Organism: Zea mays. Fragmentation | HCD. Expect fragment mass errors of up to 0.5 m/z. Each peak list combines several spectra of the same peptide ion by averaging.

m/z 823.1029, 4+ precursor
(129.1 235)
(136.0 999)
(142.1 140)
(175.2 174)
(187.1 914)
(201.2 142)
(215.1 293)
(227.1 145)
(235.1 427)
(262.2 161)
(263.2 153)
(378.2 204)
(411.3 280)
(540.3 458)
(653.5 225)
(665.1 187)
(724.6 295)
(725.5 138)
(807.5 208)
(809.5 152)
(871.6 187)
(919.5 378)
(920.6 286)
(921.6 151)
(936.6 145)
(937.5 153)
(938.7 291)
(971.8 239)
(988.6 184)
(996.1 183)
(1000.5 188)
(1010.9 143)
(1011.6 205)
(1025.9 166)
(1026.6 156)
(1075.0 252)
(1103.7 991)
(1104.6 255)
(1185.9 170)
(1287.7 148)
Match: DVYVEDAQHEINEMDDEEQEM(ox)AIEHVR
Confidence: likely
Other possibilities: DVYVEDAQHEINEM(ox)DDEEQEMAIEHVR, unlikely
Ion assignments (top candidate): 136.0 [Imm-Y] | 187.1 [a2] | 540.3 [y4] | 724.6 [y6] | 215.1 [b2] | 938.7 [y23³⁺ or y15²⁺] | 411.3 [y3] | 971.8 [y24³⁺] | 653.5 [y5] | 378.2 [b3] | 1000.5 [y8] | 871.6 [y7] | 996.1 [y16²⁺] | 175.2 [y1] | 1185.9 [y19²⁺] | 1025.9 [y25³⁺] | 725.5 [y6 13C]